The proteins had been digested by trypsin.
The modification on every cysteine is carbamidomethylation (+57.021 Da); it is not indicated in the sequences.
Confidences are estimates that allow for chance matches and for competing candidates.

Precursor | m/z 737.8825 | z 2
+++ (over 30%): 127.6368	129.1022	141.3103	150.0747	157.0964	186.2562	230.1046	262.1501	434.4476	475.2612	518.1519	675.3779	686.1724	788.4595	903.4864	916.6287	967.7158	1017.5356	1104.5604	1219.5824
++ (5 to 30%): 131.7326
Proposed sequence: GVVDSNDLSLNVSR (prob. 0.90)
Molecular formula: C60H103N19O24
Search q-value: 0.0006
Observed mass: 1473.750 Da
Order not shown by the fragments: G1-V2, S9-L10, N11-V12, S13-R14
What each peak is:
y(2): 262.1501
y(4): 475.2612
y(6): 675.3779
y(7): 788.4595
y(8): 903.4864
y(9): 1017.5356
y(10): 1104.5604
y(11): 1219.5824
b(2): 157.0964
a(2): 129.1022